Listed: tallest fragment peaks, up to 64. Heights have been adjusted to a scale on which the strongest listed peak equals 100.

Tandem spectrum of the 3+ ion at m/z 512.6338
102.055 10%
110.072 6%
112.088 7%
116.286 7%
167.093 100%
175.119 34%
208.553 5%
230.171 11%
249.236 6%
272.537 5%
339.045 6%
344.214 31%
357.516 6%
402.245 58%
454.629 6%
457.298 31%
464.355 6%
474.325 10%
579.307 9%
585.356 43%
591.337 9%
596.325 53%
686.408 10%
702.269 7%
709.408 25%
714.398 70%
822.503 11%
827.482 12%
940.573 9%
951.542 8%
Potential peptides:
1. [TMT6plex]-NLQEILH[Carbamidomethyl]GAVR (prob. 75%)
2. another sequence or form (prob. 25%)
Neutral mass: 1534.880 Da
Fragment ions:
102.055 10% (imm. E)
110.072 6% (imm. H)
112.088 7% (imm. R-NH3)
116.286 7% (unknown)
167.093 100% (unknown)
175.119 34% (y1+)
208.553 5% (unknown)
230.171 11% (intact tag)
249.236 6% (unknown)
272.537 5% (unknown)
339.045 6% (unknown)
344.214 31% (b1+)
357.516 6% (unknown)
402.245 58% (y4+)
454.629 6% (unknown)
457.298 31% (b2+)
464.355 6% (unknown)
474.325 10% (unknown)
579.307 9% (y5-NH3+)
585.356 43% (b3+)
591.337 9% (unknown)
596.325 53% (y5+)
686.408 10% (a4+)
702.269 7% (unknown)
709.408 25% (y6+)
714.398 70% (b4+)
822.503 11% (y7+)
827.482 12% (b5+)
940.573 9% (b6+)
951.542 8% (y8+)

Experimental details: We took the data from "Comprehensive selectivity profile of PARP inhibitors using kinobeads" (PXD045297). Source organism: Homo sapiens. Recorded for this sample: material: lysate mix of HEK293, K-562, HepG2 cells and placenta; method: kinobeads pull-down, TMT labelled. The sample was digested using trypsin.